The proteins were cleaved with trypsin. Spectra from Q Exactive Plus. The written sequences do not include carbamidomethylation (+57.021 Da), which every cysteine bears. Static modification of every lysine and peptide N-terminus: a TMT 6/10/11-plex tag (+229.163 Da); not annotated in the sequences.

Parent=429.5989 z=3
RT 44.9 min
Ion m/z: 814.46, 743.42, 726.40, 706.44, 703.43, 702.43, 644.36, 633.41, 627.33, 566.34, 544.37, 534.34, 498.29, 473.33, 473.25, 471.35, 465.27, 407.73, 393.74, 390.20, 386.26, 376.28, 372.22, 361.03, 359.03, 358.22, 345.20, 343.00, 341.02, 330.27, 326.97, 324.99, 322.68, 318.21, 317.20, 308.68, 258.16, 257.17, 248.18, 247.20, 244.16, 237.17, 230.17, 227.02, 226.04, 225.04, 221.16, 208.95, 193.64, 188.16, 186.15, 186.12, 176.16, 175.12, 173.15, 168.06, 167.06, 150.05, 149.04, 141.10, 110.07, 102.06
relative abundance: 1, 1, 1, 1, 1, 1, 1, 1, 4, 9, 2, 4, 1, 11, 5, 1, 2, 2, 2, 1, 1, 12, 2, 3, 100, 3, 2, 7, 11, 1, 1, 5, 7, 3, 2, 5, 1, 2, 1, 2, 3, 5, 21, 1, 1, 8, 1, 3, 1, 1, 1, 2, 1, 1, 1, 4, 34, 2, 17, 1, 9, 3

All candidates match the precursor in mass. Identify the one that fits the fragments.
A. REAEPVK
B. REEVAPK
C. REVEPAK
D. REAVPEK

Answer: B, REEVAPK.

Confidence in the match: 0.99
Peak labels: 376.28 = y1, 473.33 = y2, 237.17 = y2²⁺, 544.37 = y3, 193.64 = b1²⁺, 258.16 = b2²⁺, 644.36 = b3, 322.68 = b3²⁺, 743.42 = b4, 372.22 = b4²⁺, 814.46 = b5, 407.73 = b5²⁺, 498.29 = b2-NH3, 627.33 = b3-NH3, 726.40 = b4-NH3, 102.06 = imm. E, 230.17 = intact tag